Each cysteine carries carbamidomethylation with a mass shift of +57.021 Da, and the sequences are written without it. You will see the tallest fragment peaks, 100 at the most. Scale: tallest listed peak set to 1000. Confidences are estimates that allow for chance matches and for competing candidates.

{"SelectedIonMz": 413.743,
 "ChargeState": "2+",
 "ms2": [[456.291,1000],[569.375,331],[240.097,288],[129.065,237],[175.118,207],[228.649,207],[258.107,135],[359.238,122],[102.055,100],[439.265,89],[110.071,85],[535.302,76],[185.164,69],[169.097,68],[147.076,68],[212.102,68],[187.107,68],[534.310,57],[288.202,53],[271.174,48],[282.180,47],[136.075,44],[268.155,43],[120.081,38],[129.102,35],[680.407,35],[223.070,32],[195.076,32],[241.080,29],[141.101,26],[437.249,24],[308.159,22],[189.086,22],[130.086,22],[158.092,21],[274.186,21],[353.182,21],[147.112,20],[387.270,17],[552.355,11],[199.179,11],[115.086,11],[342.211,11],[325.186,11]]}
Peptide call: EQLPALR (high, 99%)
Molecular formula: C36H63N11O11; Monoisotopic mass: 825.4709 Da; Matched intensity: 71%; Backbone bonds with an ion: 5 of 6; Protein's organism: Homo sapiens; Precursor neutral mass: 825.471 Da; Residues whose order the peaks leave open: E1-Q2
Explained peaks:
175.118  y1
288.202  y2
359.238  y3
456.291  y4
228.649  y4++
569.375  y5
258.107  b2
158.092  y1-NH3
271.174  y2-NH3
342.211  y3-NH3
439.265  y4-NH3
680.407  y6-NH3
240.097  b2-H2O
241.080  b2-NH3
353.182  b3-H2O
102.055  a1
141.101  int(PA-CO)
169.097  int(PA)
282.180  int(LPA)

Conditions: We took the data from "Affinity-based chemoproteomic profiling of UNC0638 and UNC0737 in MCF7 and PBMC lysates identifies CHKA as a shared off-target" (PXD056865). Source species: Homo sapiens. Conditions of this sample: strain: peripheral blood mononuclear cells; material: whole cell lysate; extract: affinity pull-down on immobilised UNC0965 (biotinylated UNC0638). Proteins were proteolysed with trypsin. The instrument used was Q Exactive. Multiply charged fragments may be listed at their singly charged m/z, since the data were charge-deconvoluted.